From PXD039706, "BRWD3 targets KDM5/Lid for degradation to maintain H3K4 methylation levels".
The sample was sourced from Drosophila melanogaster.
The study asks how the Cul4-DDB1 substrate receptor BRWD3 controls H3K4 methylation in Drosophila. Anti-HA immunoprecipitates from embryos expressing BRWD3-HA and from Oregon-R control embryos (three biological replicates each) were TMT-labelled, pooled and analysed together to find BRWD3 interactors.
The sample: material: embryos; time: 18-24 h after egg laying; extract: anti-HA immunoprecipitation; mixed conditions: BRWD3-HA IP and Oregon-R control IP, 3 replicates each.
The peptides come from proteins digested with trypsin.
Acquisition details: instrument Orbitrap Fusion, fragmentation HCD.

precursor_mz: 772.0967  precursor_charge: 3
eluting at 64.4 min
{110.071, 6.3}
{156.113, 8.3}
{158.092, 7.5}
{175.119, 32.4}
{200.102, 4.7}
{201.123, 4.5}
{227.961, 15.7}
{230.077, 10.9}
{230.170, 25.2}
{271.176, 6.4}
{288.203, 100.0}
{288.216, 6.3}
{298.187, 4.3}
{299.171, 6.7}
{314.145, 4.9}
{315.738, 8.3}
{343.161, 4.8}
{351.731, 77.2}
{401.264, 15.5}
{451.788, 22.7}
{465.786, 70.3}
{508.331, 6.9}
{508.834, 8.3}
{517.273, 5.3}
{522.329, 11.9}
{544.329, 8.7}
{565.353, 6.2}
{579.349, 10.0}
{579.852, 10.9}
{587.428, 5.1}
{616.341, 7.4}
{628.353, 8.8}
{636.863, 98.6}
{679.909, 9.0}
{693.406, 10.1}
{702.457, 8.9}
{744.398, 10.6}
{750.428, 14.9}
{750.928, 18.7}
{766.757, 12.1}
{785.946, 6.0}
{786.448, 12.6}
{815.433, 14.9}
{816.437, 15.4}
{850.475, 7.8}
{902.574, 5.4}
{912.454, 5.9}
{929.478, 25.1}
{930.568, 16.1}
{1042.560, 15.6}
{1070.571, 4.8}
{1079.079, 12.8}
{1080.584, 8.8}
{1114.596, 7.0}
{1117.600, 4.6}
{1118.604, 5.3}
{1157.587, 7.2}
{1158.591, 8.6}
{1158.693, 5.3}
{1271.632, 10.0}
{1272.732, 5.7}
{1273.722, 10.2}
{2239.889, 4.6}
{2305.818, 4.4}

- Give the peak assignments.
  175.119,y1
288.203,y2
517.273,y4
616.341,y5
744.398,y6
815.433,y7
929.478,y8
1042.560,y9
1157.587,y10
1271.632,y11
587.428,b1
702.457,b2
351.731,b2^2+
401.264,b3^2+
930.568,b4
465.786,b4^2+
522.329,b5^2+
579.349,b6^2+
636.863,b7^2+
693.406,b8^2+
750.428,b9^2+
785.946,b10^2+
158.092,y1-NH3
271.176,y2-NH3
912.454,y8-NH3
628.353,b7-NH3^2+
902.574,a4
200.102,AQ internal
230.077,ND internal
299.171,LNA internal
314.145,NAQ internal
343.161,IND internal
230.170,intact tag
579.852,b6^2+ isotope
750.928,b9^2+ isotope
816.437,y7 isotope
1158.591,y10 isotope

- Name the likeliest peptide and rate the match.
  [+229.1629]-K[+229.1629]DVEINDLNAQVNDLR
Posterior probability: 0.99

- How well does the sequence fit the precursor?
  Since the calculated m/z is 772.0971, the error works out to -0.5 ppm.

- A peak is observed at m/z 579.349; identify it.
  The peak at m/z 579.349 comes from b6^2+, that is, the first 6 residues (KDVEIN), charge 2+.

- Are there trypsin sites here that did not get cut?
  1 left uncut: after K1.